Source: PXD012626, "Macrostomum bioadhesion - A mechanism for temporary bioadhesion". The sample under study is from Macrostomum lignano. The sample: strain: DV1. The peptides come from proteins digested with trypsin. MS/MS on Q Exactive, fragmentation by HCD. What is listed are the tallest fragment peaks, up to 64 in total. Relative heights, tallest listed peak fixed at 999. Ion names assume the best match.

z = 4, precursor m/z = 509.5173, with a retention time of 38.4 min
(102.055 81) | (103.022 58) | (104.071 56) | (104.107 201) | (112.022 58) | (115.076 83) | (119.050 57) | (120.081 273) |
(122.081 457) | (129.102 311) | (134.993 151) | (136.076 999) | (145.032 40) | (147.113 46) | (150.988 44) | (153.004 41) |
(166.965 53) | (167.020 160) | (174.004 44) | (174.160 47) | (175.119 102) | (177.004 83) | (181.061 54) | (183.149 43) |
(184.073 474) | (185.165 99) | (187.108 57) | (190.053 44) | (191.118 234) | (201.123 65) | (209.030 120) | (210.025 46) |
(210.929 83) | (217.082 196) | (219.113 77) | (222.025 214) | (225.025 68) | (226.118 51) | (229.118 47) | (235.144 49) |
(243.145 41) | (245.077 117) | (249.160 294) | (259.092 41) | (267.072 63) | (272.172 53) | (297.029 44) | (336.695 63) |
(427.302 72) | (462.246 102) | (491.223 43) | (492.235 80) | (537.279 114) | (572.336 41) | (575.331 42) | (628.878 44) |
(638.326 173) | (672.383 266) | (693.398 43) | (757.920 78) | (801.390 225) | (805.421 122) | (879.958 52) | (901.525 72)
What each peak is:
175.119 → y1
462.246 → y3
575.331 → y4
672.383 → y5
336.695 → y5^2+
901.525 → y7
572.336 → y9^2+
628.878 → y10^2+
693.398 → y11^2+
757.920 → y12^2+
879.958 → y14^2+
249.160 → a2
102.055 → E immonium
136.076 → Y immonium
Proposed peptide: YIDEEELNKTKPIWTR - 0.99
Modifications: none
Formula: C92H143N23O29
Precursor mass error: -1.0 ppm
Bonds covered: 10 of 15
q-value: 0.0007
Order not shown by the fragments: Y1-I2, D3-E4, N8-K9, T10-K11, W14-T15